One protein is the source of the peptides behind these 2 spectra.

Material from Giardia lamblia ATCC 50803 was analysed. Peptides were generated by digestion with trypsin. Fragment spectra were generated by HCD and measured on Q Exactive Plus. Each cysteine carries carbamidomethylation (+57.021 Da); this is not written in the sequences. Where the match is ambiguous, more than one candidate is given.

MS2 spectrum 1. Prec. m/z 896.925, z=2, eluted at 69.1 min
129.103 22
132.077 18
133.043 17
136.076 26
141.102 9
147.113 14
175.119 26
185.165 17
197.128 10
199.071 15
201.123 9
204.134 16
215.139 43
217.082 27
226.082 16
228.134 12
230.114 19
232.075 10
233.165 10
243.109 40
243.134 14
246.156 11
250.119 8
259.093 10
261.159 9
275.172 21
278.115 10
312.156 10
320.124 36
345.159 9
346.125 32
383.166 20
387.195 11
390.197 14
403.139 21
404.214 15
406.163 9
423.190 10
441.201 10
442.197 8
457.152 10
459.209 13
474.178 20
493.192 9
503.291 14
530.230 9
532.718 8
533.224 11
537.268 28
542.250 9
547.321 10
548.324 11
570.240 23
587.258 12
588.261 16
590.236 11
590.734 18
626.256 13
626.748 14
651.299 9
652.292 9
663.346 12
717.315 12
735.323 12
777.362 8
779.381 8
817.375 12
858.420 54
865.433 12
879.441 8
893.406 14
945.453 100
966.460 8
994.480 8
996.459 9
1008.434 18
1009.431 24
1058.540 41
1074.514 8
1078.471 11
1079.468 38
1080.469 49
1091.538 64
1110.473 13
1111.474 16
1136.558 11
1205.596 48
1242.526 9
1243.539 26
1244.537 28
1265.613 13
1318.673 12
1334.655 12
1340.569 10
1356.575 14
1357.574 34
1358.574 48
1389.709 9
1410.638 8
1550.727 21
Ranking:
#1 EISEEFISPEEVQEK [99%]
Fragment matches: 945.453 -> y8, 858.420 -> y7, 1205.596 -> y10, 215.139 -> a2, 1058.540 -> y9, 346.125 -> SEE internal, 570.240 -> b5-H2O, 129.103 -> y1-H2O, 1550.727 -> y13, 404.214 -> y3, 147.113 -> y1, 503.291 -> y4, 243.134 -> b2, 459.209 -> b4, 1334.655 -> y11, 735.323 -> b6, 717.315 -> b6-H2O, 312.156 -> b3-H2O, 441.201 -> b4-H2O, 493.192 -> SEEF internal, 406.163 -> EEF internal

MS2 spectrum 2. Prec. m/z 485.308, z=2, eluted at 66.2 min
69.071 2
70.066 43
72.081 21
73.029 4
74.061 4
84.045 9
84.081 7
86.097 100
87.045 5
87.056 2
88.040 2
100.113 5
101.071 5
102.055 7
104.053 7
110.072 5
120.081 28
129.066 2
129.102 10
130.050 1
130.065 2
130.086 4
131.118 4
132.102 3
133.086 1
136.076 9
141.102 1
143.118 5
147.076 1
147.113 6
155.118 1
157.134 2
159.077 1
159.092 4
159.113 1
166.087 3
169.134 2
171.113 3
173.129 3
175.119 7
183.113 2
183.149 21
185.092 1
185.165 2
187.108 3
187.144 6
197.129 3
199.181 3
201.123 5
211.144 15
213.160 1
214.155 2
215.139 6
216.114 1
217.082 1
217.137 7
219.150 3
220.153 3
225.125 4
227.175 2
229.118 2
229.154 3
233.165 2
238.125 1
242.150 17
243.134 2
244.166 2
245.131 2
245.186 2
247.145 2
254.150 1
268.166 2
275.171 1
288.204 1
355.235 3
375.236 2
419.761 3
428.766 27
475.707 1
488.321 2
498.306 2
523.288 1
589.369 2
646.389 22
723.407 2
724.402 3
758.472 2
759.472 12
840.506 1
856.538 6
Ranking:
#1 IPLGTILSR [99%]
Fragment matches: 86.097 -> L/I immonium, 70.066 -> P immonium, 428.766 -> y8++, 646.389 -> y6, 183.149 -> a2, 211.144 -> b2, 759.472 -> y7, 175.119 -> y1, 187.144 -> TI-CO internal, 215.139 -> TI internal, 201.123 -> LS internal, 143.118 -> LG-CO internal, 74.061 -> T immonium, 199.181 -> IL-CO internal, 419.761 -> y8-H2O++, 197.129 -> TI-H2O internal, 173.129 -> LS-CO internal, 171.113 -> LG internal, 227.175 -> IL internal, 183.113 -> LS-H2O internal, 589.369 -> y5, 488.321 -> y4, 268.166 -> PLG internal, 375.236 -> y3, 159.077 -> GT internal

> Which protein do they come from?
rRNA biogenesis protein RRP5 (GL50803_0014702, A8BS83, Giardia intestinalis).